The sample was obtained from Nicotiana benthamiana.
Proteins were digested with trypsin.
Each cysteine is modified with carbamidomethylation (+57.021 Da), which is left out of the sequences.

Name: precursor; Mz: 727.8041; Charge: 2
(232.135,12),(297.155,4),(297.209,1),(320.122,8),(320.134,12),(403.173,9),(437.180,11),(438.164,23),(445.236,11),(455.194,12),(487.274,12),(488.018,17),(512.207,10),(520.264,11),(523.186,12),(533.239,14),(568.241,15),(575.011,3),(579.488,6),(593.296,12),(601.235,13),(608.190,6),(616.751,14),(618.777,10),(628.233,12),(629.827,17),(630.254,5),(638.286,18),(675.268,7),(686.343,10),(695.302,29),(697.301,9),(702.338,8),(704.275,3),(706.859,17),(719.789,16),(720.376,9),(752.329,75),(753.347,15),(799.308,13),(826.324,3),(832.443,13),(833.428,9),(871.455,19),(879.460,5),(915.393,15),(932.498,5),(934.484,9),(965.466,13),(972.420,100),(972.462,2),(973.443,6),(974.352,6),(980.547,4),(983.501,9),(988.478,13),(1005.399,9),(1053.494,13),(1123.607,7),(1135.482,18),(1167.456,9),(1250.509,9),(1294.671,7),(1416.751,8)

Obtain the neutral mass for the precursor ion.
1453.594 Da = 2 × (m/z − 1.00728).

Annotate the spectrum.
{"b3": 320.122, "y11²⁺": 568.241, "y12-H2O²⁺": 616.751, "y6": 638.286, "y7": 695.302, "y8": 752.329, "b8-H2O": 799.308, "y9": 915.393, "y10": 972.420, "y11": 1135.482, "y12": 1250.509}

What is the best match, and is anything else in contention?
FGDYGYGGGEYGGR (confidence 99%)

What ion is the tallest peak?
The identity of the m/z 972.420 peak is y10: the last 10 residues (GYGGGEYGGR), charge 1+.